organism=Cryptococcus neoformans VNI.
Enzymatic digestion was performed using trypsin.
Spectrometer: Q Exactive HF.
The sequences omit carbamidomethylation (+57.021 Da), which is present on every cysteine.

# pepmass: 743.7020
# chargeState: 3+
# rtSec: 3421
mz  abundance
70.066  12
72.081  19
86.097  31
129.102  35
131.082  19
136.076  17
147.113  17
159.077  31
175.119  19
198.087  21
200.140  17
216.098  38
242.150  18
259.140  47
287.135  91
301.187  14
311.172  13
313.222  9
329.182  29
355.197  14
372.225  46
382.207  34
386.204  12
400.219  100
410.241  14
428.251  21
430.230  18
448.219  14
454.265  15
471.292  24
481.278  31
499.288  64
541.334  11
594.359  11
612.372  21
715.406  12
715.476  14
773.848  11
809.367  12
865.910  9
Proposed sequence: ASGALVLATCTSHEREELER (confidence 90%)
PTMs: only the fixed ones | Cleavages seen: 8 of 19 | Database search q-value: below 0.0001 | Observed mass: 2228.084 Da | Residues the ladder does not order: A1-S2, T9-E19
Peak labels:
ion	m/z
y1+	175.12
y12++	773.85
y13++	809.37
y14++	865.91
b2+	159.08
b3+	216.10
b4+	287.14
b5+	400.22
b6+	499.29
b7+	612.37
b3-H2O+	198.09
b5-H2O+	382.21
b6-H2O+	481.28
b7-H2O+	594.36
a2+	131.08
a4+	259.14
a5+	372.23
a6+	471.29
GAL internal	242.15
SGAL internal	329.18
V immonium	72.08
L/I immonium	86.10